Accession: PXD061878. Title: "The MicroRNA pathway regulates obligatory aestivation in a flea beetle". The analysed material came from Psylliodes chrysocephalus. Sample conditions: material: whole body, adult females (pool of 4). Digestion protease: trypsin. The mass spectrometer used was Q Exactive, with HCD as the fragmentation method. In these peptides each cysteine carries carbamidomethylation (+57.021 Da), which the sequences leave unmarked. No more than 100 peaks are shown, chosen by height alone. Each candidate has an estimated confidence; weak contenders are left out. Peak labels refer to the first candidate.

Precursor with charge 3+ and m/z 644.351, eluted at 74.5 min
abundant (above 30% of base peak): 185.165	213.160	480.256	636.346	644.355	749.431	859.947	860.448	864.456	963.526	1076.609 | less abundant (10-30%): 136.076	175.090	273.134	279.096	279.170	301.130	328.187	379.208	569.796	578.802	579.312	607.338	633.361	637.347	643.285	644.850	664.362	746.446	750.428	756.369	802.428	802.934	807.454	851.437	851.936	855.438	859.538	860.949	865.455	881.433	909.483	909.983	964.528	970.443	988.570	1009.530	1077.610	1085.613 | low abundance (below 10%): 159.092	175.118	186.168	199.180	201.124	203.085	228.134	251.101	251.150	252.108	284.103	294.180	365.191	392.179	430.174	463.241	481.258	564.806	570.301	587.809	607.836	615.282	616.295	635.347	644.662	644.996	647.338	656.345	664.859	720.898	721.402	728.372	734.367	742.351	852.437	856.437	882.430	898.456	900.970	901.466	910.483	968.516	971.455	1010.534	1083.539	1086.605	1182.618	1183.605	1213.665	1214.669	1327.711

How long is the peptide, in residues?
The peptide has 17 residues.

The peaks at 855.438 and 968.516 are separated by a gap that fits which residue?
The peaks are 113.078 apart, matching leucine or isoleucine (L/I) with residue mass 113.084.

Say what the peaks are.
y1 (175.118); y3 (379.208); y4 (480.256); y6 (636.346); y7 (749.431); y8 (864.456); y9 (963.526); y10 (1076.609); y11 (1213.665); y11²⁺ (607.338); y12 (1327.711); y12²⁺ (664.362); y13²⁺ (720.898); y14²⁺ (802.428); y15²⁺ (859.947); y16²⁺ (909.483); b2 (213.160); b3 (328.187); b7 (855.438); b8 (968.516); b10 (1182.618); y15-NH3²⁺ (851.437); y16-NH3²⁺ (900.970); a2 (185.165); precursor³⁺ (644.355); int. VT (201.124); int. LN (228.134); int. DY-CO (251.101); int. HL (251.150); int. NH (252.108); int. DY (279.096); int. LNH (365.191); int. DYL (392.179); immonium Y (136.076); a2 13C (186.168); y4 13C (481.258); y11²⁺ 13C (607.836); y6 13C (637.347); y12²⁺ 13C (664.859); y13²⁺ 13C (721.402); y7 13C (750.428); y14²⁺ 13C (802.934); y15-NH3²⁺ 13C (851.936); y15-NH3²⁺ 13C2 (852.437); b7 13C (856.437); y15²⁺ 13C (860.448); y15²⁺ 13C2 (860.949); y8 13C (865.455); y16-NH3²⁺ 13C (901.466); y16²⁺ 13C (909.983); y16²⁺ 13C2 (910.483); y9 13C (964.528); y10 13C (1077.610); y11 13C (1214.669)

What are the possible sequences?
1) IVDYLNHLVDLGVTGFR (almost certain)

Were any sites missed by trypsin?
Missed sites: 0.